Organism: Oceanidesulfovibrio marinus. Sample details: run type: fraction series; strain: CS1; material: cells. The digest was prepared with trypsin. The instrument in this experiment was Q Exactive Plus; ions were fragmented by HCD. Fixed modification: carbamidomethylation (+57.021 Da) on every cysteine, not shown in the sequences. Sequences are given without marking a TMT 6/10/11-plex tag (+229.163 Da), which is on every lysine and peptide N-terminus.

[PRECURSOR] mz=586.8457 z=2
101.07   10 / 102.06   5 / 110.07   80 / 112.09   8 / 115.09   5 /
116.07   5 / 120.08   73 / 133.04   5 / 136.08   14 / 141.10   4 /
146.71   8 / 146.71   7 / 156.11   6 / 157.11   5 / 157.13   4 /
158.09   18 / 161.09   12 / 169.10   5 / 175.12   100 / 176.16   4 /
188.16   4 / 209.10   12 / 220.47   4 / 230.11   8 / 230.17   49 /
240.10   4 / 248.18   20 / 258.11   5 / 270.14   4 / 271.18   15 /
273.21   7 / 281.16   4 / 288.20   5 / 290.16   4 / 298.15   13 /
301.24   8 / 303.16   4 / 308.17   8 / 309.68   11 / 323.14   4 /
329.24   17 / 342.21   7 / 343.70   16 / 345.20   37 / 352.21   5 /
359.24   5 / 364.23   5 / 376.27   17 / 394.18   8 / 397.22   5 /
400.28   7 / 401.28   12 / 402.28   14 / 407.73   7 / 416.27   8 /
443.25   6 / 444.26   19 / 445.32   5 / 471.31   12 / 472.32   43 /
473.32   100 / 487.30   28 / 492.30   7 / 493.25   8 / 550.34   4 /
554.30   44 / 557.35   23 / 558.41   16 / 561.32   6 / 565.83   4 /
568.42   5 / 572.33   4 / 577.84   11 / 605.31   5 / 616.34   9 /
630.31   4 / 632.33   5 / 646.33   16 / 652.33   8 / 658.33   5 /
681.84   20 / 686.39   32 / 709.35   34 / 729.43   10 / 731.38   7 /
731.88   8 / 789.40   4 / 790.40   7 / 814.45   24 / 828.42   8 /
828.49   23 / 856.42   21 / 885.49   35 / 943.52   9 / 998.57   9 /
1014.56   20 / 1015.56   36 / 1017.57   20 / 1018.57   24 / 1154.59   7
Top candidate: DVIEQALR 0.99
Modifications: only the fixed ones
Monoisotopic mass: 1171.6764 Da
Precursor mass error: +0.4 ppm
Explained intensity: 33%
Protein match: HDOD domain-containing protein (DQK91_15395, A0A6P1ZD48)
Protein positions: 114-121
Organism: Oceanidesulfovibrio marinus
Neutral mass: 1171.677 Da
Fragment annotation: 101.07: imm(Q) | 102.06: imm(E) | 112.09: imm(R-NH3) | 157.11: y1-H2O | 158.09: y1-NH3 | 175.12: y1 | 230.17: intact tag | 271.18: y2-NH3 | 288.20: y2 | 342.21: y3-NH3 | 345.20: b1 | 359.24: y3 | 416.27: a2 | 444.26: b2 | 487.30: y4 | 557.35: b3 | 577.84: precursor-H2O^2 | 616.34: y5 | 686.39: b4 | 729.43: y6 | 814.45: b5 | 828.49: y7 | 885.49: b6 | 998.57: b7